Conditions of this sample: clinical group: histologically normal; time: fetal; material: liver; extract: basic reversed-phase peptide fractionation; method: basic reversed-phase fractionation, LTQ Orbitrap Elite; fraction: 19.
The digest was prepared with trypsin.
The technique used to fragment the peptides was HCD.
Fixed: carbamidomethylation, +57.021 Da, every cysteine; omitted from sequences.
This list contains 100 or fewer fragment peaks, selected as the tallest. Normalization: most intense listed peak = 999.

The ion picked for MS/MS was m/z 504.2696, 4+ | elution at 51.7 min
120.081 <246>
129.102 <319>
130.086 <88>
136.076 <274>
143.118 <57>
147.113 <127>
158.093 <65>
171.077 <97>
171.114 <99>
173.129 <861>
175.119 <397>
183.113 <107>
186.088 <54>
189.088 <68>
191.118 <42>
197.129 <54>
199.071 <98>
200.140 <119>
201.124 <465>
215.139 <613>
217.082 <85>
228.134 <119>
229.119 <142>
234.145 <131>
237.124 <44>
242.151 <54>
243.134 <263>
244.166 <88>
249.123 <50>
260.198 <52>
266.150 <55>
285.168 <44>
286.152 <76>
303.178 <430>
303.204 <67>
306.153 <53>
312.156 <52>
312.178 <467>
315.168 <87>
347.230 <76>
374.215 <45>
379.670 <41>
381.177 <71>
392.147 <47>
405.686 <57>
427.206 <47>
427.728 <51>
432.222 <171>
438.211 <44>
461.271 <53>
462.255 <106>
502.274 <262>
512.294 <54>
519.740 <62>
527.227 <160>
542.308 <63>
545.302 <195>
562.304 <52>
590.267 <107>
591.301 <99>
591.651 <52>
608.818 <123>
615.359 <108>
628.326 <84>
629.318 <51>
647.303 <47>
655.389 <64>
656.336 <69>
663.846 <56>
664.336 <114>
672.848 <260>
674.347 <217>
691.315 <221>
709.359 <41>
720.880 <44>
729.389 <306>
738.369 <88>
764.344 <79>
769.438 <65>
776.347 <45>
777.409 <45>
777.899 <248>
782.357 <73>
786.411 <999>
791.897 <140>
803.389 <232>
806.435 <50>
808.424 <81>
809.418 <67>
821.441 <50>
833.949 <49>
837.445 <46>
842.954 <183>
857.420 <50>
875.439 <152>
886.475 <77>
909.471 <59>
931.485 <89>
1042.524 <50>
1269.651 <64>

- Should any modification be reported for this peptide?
  Modifications to report: none.

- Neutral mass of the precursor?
  2013.049 Da, calculated as (m/z − 1.00728) × 4.

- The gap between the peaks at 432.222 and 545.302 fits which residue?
  The step is 113.080; leucine or isoleucine (L/I) has residue mass 113.084 and matches it.

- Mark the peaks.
  y1 (175.119), y2 (303.178), y3 (432.222), y4 (545.302), y5 (674.347), y6 (803.389), y7 (931.485), y9(2+) (608.818), y10(2+) (672.848), y11(2+) (729.389), y12(2+) (786.411), y13(2+) (842.954), y13(3+) (562.304), y14(2+) (886.475), b2 (243.134), y1-NH3 (158.093), y2-H2O (285.168), y2-NH3 (286.152), y5-H2O (656.336), y8-H2O (1042.524), y10-H2O(2+) (663.846), y10-NH3(2+) (664.336), y11-NH3(2+) (720.880), y12-H2O(2+) (777.409), y12-NH3(2+) (777.899), y13-H2O(2+) (833.949), b3-H2O (312.156), a2 (215.139), internal SL-CO (173.129), internal SL-H2O (183.113), internal ES-CO (189.088), internal ES-H2O (199.071), internal LN-CO (200.140), internal SL (201.124), internal ES (217.082), internal LN (228.134), internal IQ (242.151), internal SLN (315.168), internal NIQR (512.294), internal QREK (542.308)

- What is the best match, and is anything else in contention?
  * LESLNIQREKEELEQR | very high, 99%

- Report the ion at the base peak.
  m/z 786.411 is identified as y12(2+), representing the last 12 residues (NIQREKEELEQR), charge 2+.

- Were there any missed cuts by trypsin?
  2 missed, following R8 and K10.